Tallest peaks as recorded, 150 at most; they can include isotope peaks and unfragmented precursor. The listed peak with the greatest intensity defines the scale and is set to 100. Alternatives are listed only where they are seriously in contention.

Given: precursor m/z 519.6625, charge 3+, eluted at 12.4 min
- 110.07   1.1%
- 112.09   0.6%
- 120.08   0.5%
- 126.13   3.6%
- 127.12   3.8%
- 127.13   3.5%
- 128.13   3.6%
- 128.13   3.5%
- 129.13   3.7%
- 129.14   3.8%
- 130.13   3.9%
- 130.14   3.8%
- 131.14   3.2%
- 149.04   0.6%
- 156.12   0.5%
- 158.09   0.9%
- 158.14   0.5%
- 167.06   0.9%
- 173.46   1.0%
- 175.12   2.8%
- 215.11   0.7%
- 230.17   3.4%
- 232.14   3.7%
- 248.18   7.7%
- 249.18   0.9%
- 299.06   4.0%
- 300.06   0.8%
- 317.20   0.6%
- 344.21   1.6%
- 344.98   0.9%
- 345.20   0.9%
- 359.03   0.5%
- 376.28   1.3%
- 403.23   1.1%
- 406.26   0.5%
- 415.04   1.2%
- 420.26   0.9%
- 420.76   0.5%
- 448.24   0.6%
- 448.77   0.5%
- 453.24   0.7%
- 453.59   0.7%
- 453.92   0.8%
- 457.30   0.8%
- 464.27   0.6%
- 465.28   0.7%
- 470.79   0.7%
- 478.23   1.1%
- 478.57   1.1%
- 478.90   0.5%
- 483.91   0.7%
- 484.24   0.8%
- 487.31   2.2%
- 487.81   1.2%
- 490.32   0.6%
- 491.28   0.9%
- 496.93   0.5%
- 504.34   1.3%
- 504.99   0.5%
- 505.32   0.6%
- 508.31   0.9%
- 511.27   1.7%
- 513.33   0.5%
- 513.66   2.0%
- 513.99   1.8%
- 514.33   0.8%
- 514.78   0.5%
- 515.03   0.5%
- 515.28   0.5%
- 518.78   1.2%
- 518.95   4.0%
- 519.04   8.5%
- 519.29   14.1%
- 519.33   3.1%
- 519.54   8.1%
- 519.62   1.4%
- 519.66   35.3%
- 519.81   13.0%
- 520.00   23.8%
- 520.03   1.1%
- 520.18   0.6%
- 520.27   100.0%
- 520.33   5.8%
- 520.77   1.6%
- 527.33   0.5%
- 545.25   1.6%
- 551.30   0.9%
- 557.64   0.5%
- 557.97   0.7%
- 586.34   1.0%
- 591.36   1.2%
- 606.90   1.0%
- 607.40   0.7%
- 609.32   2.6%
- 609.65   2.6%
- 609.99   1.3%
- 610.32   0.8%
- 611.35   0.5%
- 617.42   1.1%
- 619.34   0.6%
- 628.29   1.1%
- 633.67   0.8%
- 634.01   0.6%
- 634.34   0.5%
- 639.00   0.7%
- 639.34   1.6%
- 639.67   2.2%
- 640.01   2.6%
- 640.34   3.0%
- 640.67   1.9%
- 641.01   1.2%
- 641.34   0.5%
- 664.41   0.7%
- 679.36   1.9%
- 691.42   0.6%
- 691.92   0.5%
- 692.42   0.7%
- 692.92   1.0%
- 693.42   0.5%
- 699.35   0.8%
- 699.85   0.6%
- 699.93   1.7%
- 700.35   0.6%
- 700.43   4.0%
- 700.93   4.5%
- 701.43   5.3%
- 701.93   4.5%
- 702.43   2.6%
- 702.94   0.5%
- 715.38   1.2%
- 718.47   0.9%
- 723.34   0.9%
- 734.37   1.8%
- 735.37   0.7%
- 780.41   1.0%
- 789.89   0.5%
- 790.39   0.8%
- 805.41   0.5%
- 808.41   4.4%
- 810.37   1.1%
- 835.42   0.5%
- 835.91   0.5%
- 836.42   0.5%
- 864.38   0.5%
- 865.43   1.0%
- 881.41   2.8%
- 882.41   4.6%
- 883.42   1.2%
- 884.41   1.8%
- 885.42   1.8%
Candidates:
1. (+229.16)-DK(+229.16)HTLQK(+229.16) [0.70]
2. (+229.16)-DHK(+229.16)TIQK(+229.16) [0.25]
Assigned peaks (best match):
Imm-H: 110.07
reporter ion: 126.13
reporter ion: 127.12
reporter ion: 127.13
reporter ion: 128.13
reporter ion: 128.13
reporter ion: 129.13
reporter ion: 129.14
reporter ion: 130.13
reporter ion: 130.14
reporter ion: 131.14
tag ion: 230.17
a1: 317.20
b1: 345.20
y1: 376.28
b3²⁺: 420.26
b3²⁺+i: 420.76
b4²⁺: 470.79
y2-NH3: 487.31
y2: 504.34
p-H2O³⁺: 513.66
p-H2O³⁺+i: 513.99
p-H2O³⁺+2i: 514.33
p³⁺: 519.66
p³⁺+i: 520.00
b5²⁺: 527.33
b6²⁺: 591.36
y6²⁺: 606.90
y6²⁺+i: 607.40
y3: 617.42
y4: 718.47

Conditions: Derived from Homo sapiens. Sample conditions: material: sperm from semen; clinical group: normal. The proteins had been digested by trypsin. Spectra from Orbitrap Fusion, fragmentation method HCD.